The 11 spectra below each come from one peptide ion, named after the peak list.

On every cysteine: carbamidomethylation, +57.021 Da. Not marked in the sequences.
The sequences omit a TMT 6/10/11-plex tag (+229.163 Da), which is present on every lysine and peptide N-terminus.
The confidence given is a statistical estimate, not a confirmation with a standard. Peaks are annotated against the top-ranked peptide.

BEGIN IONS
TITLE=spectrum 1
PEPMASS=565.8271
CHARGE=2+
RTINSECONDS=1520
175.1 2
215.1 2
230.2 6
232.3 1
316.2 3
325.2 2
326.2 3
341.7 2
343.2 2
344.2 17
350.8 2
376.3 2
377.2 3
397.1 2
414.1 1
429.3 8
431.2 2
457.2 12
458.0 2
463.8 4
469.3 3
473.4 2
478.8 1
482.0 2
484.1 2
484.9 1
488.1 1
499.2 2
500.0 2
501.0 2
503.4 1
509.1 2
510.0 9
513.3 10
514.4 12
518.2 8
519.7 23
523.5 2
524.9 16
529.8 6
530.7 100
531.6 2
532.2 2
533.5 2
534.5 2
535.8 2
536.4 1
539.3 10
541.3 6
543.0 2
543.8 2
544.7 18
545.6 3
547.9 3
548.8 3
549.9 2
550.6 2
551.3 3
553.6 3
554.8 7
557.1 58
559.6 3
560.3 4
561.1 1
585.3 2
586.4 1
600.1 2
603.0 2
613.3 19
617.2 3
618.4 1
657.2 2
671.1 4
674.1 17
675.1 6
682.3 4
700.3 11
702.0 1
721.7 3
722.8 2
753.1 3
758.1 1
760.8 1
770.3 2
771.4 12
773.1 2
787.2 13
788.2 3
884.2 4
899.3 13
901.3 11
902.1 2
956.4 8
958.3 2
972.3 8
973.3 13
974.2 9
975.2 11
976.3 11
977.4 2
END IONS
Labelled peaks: 316.2 is a1+ | 344.2 is b1+ | 429.3 is a2+ | 431.2 is y4+ | 457.2 is b2+ | 458.0 is b2+ isotope | 514.4 is b3+ | 518.2 is y5+ | 557.1 is parent-H2O++ | 600.1 is y6-NH3+ | 613.3 is b4+ | 617.2 is y6+ | 618.4 is y6+ isotope | 674.1 is y7+ | 675.1 is y7+ isotope | 682.3 is b5-H2O+ | 700.3 is b5+ | 771.4 is b6+ | 787.2 is y8+ | 788.2 is y8+ isotope | 899.3 is b7+ | 956.4 is b8+
Hits:
* NLGVSAQGR	high
Bond coverage: 8 of 8

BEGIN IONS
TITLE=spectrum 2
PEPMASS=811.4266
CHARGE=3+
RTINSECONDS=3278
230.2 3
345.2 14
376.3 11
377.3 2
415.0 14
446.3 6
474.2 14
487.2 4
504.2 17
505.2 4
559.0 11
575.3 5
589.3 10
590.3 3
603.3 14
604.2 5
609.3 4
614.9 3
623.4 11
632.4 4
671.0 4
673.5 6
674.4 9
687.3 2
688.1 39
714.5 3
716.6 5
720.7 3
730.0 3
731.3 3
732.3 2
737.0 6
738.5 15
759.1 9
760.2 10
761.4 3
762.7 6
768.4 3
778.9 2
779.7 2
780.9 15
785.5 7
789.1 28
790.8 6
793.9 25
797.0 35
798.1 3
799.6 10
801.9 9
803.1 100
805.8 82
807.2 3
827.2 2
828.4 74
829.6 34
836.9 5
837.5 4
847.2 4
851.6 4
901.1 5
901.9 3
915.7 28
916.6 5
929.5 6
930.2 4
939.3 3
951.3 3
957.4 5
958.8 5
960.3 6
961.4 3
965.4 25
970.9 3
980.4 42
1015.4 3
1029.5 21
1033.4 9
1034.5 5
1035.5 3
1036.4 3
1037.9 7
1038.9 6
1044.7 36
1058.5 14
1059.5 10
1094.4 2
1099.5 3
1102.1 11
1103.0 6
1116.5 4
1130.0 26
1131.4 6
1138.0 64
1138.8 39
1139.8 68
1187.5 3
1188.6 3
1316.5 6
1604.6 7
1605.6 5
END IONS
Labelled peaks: 345.2 is b1+ | 376.3 is y1+ | 377.3 is y1+ isotope | 474.2 is b2+ | 487.2 is y2-NH3+ | 504.2 is y2+ | 505.2 is y2+ isotope | 559.0 is b8++ | 575.3 is b3+ | 603.3 is y3+ | 623.4 is b9++ | 688.1 is b10++ | 731.3 is y4+ | 737.0 is y10++ | 738.5 is b11++ | 760.2 is b5+ | 761.4 is b5+ isotope | 793.9 is y11++ or b12-H2O++ | 803.1 is b12++ | 828.4 is y5+ | 836.9 is y12++ | 901.1 is y13++ | 915.7 is b14++ | 929.5 is y14++ | 957.4 is y6+ | 960.3 is b7+ | 961.4 is b7+ isotope | 965.4 is b15++ | 980.4 is y15++ | 1029.5 is b16++ | 1044.7 is y16++ | 1058.5 is y7+ | 1059.5 is y7+ isotope | 1099.5 is b8-NH3+ | 1116.5 is b8+ | 1187.5 is y8+ | 1316.5 is y9+ | 1604.6 is b12+ | 1605.6 is b12+ isotope
Hits:
* DETGQSLREETEPQVQK	high
Bond coverage: 15 of 16

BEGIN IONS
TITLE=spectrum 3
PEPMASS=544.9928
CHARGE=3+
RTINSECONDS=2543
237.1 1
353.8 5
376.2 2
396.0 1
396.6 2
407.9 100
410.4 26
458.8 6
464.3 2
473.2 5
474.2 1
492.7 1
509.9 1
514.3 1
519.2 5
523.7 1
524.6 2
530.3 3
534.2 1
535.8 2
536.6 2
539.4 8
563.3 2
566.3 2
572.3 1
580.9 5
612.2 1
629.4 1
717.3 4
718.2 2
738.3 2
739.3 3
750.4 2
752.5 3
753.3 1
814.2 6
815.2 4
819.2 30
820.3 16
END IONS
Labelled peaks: 353.8 is b4++ | 407.9 is y5++ | 410.4 is b5++ | 458.8 is b6++ | 473.2 is y2+ | 474.2 is y2+ isotope | 717.3 is y4+ | 814.2 is y5+ | 815.2 is y5+ isotope | 819.2 is b5+ | 820.3 is b5+ isotope
Hits:
* QPHNLPPFPK	high
Bond coverage: 4 of 9

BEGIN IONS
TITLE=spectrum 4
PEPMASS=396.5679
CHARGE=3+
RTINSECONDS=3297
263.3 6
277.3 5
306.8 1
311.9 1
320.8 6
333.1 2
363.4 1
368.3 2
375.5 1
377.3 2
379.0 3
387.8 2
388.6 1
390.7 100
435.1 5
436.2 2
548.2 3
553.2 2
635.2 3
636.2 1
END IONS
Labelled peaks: 277.3 is b2++ | 320.8 is b3++ | 368.3 is b4-H2O++ | 377.3 is b4++ | 390.7 is parent-H2O+++ | 435.1 is y3+ | 436.2 is y3+ isotope | 548.2 is y4+ | 635.2 is y5+ | 636.2 is y5+ isotope
Hits:
* WHSLFLR	fairly high
Bond coverage: 3 of 6

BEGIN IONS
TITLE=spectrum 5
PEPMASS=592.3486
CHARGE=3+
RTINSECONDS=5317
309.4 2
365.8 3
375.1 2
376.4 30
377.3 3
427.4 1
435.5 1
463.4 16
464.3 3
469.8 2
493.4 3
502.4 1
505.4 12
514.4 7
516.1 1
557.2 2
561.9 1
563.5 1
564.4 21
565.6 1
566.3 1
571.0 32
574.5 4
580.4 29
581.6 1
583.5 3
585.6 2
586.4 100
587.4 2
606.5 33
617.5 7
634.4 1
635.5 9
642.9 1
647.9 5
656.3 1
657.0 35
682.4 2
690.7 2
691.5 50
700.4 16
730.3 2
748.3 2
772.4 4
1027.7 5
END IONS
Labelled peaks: 376.4 is y1+ | 377.3 is y1+ isotope | 463.4 is y2+ | 464.3 is y2+ isotope | 493.4 is y8-H2O++ | 505.4 is b8-H2O++ | 514.4 is b8++ | 564.4 is y3+ | 565.6 is y3+ isotope | 571.0 is b9++ | 586.4 is parent-H2O+++ | 606.5 is b10++ | 617.5 is y4-H2O+ | 635.5 is y4+ | 647.9 is b11-H2O++ | 657.0 is b11++ | 691.5 is b12-H2O++ | 700.4 is b12++ | 1027.7 is b8+
Hits:
* VSLQDPSALATSK	high
Bond coverage: 5 of 12

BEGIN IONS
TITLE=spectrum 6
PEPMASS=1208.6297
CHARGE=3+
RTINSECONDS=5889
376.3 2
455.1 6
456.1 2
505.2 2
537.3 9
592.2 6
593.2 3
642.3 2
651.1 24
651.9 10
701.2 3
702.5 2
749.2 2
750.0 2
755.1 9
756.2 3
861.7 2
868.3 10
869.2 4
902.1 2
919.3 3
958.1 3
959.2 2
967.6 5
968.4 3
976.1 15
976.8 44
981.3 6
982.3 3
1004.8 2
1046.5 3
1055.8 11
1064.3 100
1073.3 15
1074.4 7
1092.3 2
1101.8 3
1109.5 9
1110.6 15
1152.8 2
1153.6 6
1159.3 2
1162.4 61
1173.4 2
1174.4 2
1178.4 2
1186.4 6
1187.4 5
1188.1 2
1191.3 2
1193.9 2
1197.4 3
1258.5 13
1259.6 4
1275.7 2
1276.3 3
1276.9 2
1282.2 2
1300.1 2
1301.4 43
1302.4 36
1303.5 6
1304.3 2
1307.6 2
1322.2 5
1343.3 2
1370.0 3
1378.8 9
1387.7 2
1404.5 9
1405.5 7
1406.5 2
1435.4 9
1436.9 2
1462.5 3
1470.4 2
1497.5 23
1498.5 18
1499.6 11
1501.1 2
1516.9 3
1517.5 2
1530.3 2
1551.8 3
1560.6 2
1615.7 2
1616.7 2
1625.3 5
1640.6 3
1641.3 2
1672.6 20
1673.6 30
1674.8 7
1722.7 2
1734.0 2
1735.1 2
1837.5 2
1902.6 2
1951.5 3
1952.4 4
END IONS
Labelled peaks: 505.2 is y2+ | 537.3 is b7++ | 592.2 is y3+ | 593.2 is y3+ isotope | 651.1 is b9++ | 701.2 is b4+ | 749.2 is b11++ | 755.1 is y4+ | 756.2 is y4+ isotope | 861.7 is b13++ | 868.3 is y5+ | 919.3 is b14++ | 958.1 is b6+ | 959.2 is b6+ isotope | 976.8 is b15++ | 981.3 is y6+ | 982.3 is y6+ isotope | 1064.3 is y17++ | 1073.3 is b7+ | 1074.4 is b7+ isotope | 1109.5 is y7+ | 1110.6 is b18++ | 1162.4 is y19++ | 1186.4 is b8+ | 1258.5 is b21++ | 1301.4 is b9+ | 1302.4 is b9+ isotope | 1307.6 is y9+ | 1322.2 is b22++ | 1378.8 is b23++ | 1404.5 is y10+ | 1405.5 is y10+ isotope | 1435.4 is b24++ | 1497.5 is b11+ | 1498.5 is b11+ isotope | 1517.5 is y25-H2O++ | 1672.6 is y13+ | 1722.7 is b13+
Hits:
* DRAEWADIDPVPQNDGPNPVVQIIYSEK	high
Bond coverage: 17 of 27

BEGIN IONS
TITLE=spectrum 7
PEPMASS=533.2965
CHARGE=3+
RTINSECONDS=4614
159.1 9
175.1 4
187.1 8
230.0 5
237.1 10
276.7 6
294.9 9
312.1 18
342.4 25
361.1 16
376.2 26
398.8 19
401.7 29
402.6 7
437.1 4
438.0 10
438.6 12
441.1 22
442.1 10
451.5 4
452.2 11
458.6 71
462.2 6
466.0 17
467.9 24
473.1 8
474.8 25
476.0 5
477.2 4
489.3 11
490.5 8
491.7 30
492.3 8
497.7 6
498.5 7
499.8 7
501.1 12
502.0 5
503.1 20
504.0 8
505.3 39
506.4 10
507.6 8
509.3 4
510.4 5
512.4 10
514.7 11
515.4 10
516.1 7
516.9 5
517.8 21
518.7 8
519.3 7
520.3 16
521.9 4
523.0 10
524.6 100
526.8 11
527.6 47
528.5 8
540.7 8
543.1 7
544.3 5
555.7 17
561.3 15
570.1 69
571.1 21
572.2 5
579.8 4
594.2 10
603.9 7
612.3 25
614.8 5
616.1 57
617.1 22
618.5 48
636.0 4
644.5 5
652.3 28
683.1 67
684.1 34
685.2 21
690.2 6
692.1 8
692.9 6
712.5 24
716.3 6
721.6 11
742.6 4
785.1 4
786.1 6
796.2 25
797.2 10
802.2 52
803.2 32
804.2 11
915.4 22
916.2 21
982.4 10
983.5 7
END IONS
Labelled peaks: 175.1 is y1+ | 294.9 is y2-NH3+ | 312.1 is y2+ | 342.4 is y5++ | 398.8 is y6++ | 441.1 is y3+ | 458.6 is b5++ | 491.7 is y7++ | 503.1 is b2+ | 504.0 is b2+ isotope | 514.7 is b6++ | 570.1 is y4+ | 571.1 is y4+ isotope | 616.1 is b3+ | 617.1 is b3+ isotope | 683.1 is y5+ | 684.1 is y5+ isotope | 712.5 is b9++ | 796.2 is y6+ | 797.2 is y6+ isotope | 802.2 is b4+ | 803.2 is b4+ isotope | 915.4 is b5+ | 982.4 is y7+ | 983.5 is y7+ isotope
Hits:
* CLIWLLEEHR	high
Bond coverage: 8 of 9

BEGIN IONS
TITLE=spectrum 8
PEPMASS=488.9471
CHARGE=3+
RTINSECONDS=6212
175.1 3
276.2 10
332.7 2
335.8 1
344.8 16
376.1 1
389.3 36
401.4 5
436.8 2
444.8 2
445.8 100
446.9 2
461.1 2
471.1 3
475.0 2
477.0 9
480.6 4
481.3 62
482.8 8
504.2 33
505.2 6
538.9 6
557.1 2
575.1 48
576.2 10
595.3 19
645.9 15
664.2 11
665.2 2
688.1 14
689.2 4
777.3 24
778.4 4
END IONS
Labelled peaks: 175.1 is y1+ | 276.2 is y2+ | 344.8 is y6++ | 389.3 is b5++ or y3+ | 401.4 is y7++ | 445.8 is b6++ | 481.3 is b7++ | 482.8 is parent-H2O+++ | 504.2 is y4+ | 505.2 is y4+ isotope | 538.9 is b8++ | 575.1 is y5+ or y10++ | 595.3 is b9++ | 645.9 is b10++ | 664.2 is b4+ | 665.2 is b4+ isotope | 688.1 is y6+ | 689.2 is y6+ isotope | 777.3 is b5+ | 778.4 is b5+ isotope
Hits:
* SFEALLADLTR	high
Bond coverage: 7 of 10

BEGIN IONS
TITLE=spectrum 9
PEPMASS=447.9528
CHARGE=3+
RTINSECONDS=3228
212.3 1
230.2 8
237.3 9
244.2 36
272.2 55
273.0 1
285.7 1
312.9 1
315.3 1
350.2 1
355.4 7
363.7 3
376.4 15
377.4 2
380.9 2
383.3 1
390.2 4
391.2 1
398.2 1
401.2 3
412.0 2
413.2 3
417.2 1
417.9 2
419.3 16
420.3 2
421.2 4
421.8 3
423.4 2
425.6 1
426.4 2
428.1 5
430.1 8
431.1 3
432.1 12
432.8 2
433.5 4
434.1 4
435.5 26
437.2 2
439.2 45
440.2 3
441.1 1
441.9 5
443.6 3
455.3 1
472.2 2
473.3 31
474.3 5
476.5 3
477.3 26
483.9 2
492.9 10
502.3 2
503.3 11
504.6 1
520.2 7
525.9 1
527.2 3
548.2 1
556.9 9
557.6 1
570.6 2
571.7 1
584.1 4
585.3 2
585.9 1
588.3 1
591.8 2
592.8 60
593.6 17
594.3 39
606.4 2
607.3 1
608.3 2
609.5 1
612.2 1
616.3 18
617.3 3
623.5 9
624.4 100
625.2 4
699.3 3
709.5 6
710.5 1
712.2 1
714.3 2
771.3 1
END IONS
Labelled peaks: 237.3 is y2++ | 363.7 is y4++ | 376.4 is y1+ | 377.4 is y1+ isotope | 390.2 is b1+ | 391.2 is b1+ isotope | 435.5 is b5++ | 473.3 is y2+ | 474.3 is y2+ isotope | 477.3 is y6++ | 483.9 is b6++ | 503.3 is b2+ | 616.3 is b3+ | 617.3 is b3+ isotope
Hits:
* CLLPRPK	high
Bond coverage: 5 of 6

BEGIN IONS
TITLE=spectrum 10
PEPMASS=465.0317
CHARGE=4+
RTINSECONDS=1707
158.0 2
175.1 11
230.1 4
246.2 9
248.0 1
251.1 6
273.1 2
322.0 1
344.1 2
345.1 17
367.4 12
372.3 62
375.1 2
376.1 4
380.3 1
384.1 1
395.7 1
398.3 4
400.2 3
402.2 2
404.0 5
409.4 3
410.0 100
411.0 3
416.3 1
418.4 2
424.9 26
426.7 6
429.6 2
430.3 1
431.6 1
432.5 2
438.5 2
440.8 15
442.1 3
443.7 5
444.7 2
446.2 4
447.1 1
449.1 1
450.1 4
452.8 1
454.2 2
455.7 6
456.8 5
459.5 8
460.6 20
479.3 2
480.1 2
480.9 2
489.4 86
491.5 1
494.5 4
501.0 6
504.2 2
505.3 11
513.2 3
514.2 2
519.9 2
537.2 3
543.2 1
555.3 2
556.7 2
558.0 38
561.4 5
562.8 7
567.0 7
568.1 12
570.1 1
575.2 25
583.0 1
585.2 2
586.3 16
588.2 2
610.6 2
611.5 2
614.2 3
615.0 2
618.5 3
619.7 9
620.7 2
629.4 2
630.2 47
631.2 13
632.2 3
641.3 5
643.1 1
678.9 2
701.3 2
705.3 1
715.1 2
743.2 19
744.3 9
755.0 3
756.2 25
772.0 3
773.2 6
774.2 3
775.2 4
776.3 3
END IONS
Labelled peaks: 367.4 is y2++ | 372.3 is b5++ or y5+++ | 376.1 is y1+ | 402.2 is b2+ | 410.0 is y6+++ | 424.9 is y3++ | 440.8 is b6++ | 460.6 is parent-H2O++++ | 489.4 is y4++ | 501.0 is b3+ | 505.3 is b7++ | 558.0 is y5++ | 630.2 is b4+ | 631.2 is b4+ isotope | 743.2 is b5+ | 744.3 is b5+ isotope
Hits:
* ATVELHEDKK	high
Bond coverage: 8 of 9

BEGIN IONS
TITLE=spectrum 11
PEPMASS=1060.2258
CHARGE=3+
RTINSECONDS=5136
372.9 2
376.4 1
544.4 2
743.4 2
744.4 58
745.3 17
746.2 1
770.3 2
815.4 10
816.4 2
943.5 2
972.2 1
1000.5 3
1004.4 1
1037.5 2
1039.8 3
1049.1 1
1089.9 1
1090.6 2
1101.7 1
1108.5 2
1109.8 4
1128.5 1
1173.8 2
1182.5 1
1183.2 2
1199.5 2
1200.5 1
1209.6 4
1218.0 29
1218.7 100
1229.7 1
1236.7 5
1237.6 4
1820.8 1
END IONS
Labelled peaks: 544.4 is b4+ | 744.4 is y5+ | 745.3 is y5+ isotope | 770.3 is b6+ | 815.4 is y6+ | 816.4 is y6+ isotope | 943.5 is y7+ | 1000.5 is y8+ | 1037.5 is b9+ | 1039.8 is b20++ | 1090.6 is b10-H2O+ | 1108.5 is b10+ | 1109.8 is b22-H2O++ | 1218.0 is b24++ | 1236.7 is b11+ | 1237.6 is b11+ isotope | 1820.8 is b17+
Hits:
* AAATPEPAVAQPDSTALEGATGQAPPSSK	fairly high
Bond coverage: 11 of 28

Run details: This sample is of Mus musculus origin. Protease used: trypsin. Fragmentation type: CID. Expect fragment mass errors of up to 0.5 m/z.